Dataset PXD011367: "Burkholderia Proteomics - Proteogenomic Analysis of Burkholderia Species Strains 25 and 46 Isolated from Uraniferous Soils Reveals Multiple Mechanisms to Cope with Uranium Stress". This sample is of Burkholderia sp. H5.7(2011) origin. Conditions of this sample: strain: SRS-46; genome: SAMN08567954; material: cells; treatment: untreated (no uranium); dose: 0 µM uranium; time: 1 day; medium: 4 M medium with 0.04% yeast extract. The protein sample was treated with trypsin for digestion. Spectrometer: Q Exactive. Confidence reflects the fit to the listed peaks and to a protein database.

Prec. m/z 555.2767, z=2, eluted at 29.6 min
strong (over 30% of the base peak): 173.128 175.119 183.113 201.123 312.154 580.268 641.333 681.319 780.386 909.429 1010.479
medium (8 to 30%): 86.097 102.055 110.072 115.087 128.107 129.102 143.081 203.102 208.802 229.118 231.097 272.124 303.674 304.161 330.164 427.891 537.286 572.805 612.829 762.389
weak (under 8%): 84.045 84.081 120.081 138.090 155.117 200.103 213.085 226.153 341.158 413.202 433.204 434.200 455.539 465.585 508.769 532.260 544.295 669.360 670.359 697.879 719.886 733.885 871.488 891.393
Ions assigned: y1 +R (175.119), y2 +E (304.161), y3 +E (433.204), y4 +F (580.268), y5 +T (681.319), y6 +V (780.386), y7 +E (909.429), y8 +T (1010.479), b2 +VT (201.123), b3 +E (330.164), b2-18 (183.113), b3-18 (312.154), a2 (173.128), internal TE-28 (203.102), internal TE-18 (213.085), internal EV (229.118), internal TE (231.097), E-18 immonium (84.045), E immonium (102.055), F immonium (120.081)
Potential peptides:
1. VTEVTFEER 99%
Modified residues: none; Formula: C48H76N12O18; Monoisotopic mass: 1108.5401 Da; Cleavages seen: 8 of 8; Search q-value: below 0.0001